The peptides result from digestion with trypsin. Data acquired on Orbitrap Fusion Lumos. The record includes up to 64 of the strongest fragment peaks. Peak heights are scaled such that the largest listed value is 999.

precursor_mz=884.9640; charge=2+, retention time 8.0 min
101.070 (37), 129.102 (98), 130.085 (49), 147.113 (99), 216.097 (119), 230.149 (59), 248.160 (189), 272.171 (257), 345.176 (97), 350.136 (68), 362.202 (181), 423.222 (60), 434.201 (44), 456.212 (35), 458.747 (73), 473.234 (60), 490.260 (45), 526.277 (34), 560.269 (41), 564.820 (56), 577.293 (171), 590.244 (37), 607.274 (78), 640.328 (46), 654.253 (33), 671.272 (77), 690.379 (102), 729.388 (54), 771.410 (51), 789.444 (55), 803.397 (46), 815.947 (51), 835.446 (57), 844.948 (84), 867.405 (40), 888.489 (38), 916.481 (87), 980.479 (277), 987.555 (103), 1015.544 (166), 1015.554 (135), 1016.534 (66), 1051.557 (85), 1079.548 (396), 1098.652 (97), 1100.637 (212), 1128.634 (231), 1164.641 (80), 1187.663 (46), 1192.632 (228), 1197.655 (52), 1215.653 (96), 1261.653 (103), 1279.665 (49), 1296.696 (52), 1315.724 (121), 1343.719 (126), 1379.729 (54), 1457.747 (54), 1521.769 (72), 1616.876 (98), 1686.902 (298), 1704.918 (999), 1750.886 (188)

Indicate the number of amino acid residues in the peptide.
It has 15 residues.

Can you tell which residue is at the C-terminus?
Lysine [K].

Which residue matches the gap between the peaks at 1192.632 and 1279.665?
A difference of 87.033 is observed; it matches serine (S), residue mass 87.032.

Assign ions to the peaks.
147.113: y1
248.160: y2
362.202: y3
490.260: y4
577.293: y5
690.379: y6
789.444: y7
1098.652: y10
671.272: b5
434.201: b7^2+
980.479: b8
1079.548: b9
1192.632: b10
1279.665: b11
640.328: b11^2+
1521.769: b13
129.102: y1-H2O
130.085: y1-NH3
230.149: y2-H2O
345.176: y3-NH3
473.234: y4-NH3
560.269: y5-NH3
607.274: b5-CH4SO
654.253: b5-NH3
916.481: b8-CH4SO
1015.554: b9-CH4SO
1128.634: b10-CH4SO
1261.653: b11-H2O
1343.719: b12-CH4SO
803.397: b14-NH3^2+
1051.557: a9
1164.641: a10
101.070: Q immonium

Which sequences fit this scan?
(+42.01)-MM(+15.99)GHRPVLVLSQNTK
Confidence: probable
Other contenders: none

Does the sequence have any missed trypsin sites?
Missed cleavages: none.

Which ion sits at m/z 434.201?
m/z 434.201 is b7^2+: the first 7 residues (MMGHRPV), charge 2+.

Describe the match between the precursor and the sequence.
By calculation the m/z is 884.9635, which means an error of +0.6 ppm.

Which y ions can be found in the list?
y1, y2, y3, y4, y5, y6, y7 and y10.